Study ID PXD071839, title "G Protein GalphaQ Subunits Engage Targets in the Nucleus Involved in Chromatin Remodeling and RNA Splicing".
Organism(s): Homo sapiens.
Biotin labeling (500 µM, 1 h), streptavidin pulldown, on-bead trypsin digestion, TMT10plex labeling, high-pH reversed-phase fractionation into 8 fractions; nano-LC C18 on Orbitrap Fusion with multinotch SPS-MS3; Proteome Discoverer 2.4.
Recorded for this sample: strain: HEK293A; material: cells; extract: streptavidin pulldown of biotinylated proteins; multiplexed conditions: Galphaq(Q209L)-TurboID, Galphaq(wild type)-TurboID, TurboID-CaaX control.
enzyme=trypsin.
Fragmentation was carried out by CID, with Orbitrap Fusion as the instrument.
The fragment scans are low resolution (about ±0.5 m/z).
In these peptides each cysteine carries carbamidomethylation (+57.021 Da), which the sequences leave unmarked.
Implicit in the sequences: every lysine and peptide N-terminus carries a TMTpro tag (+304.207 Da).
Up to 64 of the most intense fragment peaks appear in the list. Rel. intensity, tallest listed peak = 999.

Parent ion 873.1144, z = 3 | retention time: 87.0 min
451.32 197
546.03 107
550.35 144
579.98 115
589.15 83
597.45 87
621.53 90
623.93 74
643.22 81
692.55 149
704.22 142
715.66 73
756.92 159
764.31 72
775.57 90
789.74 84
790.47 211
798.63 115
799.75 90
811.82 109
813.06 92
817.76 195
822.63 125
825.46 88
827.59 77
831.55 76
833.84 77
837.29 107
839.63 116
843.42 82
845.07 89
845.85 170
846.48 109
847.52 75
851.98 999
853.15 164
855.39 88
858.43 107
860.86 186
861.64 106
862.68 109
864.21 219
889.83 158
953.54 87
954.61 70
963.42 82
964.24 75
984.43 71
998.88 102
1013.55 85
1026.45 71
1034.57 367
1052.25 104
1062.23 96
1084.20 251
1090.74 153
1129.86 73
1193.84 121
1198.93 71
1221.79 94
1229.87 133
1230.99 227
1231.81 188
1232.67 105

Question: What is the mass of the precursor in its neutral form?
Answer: 2616.321 Da, calculated as (m/z − 1.00728) × 3.

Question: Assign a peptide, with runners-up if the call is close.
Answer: TYPGVMHSSCPQEM[Oxidation]AAVK, probability 99%

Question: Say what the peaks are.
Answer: y1 451.32 | b7++ 546.03 | y3 621.53 | b9-H2O++ 623.93 | y4 692.55 | y11++ 764.31 | b5 822.63 | b12++ 825.46 | y5 839.63 | b6 953.54 | b16++ 1034.57 | b17++ 1084.20 | b7 1090.74 | y8 1193.84

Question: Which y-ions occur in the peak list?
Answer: y1, y3, y4, y5, y8 and y11.

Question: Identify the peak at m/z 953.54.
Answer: The peak at m/z 953.54 comes from b6, that is, the first 6 residues (TYPGVM), charge 1+.